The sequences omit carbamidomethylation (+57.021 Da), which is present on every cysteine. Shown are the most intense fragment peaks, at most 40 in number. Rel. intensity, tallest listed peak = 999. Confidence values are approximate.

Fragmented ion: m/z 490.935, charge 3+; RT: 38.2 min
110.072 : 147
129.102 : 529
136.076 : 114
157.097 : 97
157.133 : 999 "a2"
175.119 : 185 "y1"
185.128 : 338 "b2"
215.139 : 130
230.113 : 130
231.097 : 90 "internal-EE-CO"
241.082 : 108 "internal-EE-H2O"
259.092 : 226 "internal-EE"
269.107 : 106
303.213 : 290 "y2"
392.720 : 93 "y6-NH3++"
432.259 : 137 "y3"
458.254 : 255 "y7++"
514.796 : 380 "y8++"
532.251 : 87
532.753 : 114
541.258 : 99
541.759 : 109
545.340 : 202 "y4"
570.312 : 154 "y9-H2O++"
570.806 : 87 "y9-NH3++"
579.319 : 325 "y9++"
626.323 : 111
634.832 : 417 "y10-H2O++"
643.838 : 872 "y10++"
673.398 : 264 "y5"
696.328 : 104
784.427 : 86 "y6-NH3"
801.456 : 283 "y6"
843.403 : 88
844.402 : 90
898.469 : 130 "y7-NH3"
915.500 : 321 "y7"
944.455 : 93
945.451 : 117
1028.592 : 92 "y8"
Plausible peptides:
1. ALEELNQQLEKR (confident)
Bonds covered: 10 of 11
Source protein: Coiled-coil domain-containing protein 34 (CCDC34, Q96HJ3)
Protein positions: 164-175
Species: Homo sapiens
Precursor neutral mass: 1469.783 Da
Stretches of unproven order: A1-L2

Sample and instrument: The analysed material came from Homo sapiens. For digestion, trypsin was used. MS2 fragmentation method: HCD.